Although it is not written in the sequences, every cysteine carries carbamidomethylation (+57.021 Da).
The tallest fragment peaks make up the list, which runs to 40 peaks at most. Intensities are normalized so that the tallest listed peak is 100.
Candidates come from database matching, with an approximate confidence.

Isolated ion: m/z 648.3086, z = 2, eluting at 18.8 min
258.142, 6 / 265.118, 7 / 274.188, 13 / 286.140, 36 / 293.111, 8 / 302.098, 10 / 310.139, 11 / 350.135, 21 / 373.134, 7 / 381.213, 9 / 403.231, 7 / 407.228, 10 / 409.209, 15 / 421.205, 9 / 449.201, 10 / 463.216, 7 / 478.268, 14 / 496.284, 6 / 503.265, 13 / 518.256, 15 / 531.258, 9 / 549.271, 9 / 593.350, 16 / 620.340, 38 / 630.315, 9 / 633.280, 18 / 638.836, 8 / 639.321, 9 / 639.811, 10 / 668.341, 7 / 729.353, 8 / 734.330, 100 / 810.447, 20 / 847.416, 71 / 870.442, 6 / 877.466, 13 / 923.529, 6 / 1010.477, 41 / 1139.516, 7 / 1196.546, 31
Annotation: [(274.188, "y2"), (403.231, "y3"), (518.256, "y4"), (633.280, "y5"), (734.330, "y6"), (847.416, "y7"), (1010.477, "y8"), (1139.516, "y9"), (1196.546, "y10"), (286.140, "b3"), (449.201, "b4"), (258.142, "a3"), (421.205, "a4"), (265.118, "EY-CO internal"), (293.111, "EY internal"), (350.135, "GEY internal"), (463.216, "GEYL internal")]
Proposed sequence: VGEYLTDDEVR
Estimated confidence: almost certain
Mods: none; Molecular formula: C55H86N14O22; Theoretical neutral mass: 1294.6041 Da; Precursor error: -1.1 ppm; Intensity explained: 61%; Backbone bonds with an ion: 9 of 10; Source protein: HEAT repeat domain-containing protein (MXAN_7309, Q1CW01); Residues: 556-566; Organism: Myxococcus xanthus; Observed mass: 1294.603 Da

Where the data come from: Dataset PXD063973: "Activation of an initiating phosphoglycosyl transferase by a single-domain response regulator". The biological source of the sample is Myxococcus xanthus DK 1622. Sample details: strain: DK1622 background; material: cells. The peptides come from proteins digested with trypsin. Which instrument and fragmentation? Orbitrap Exploris 480 and HCD.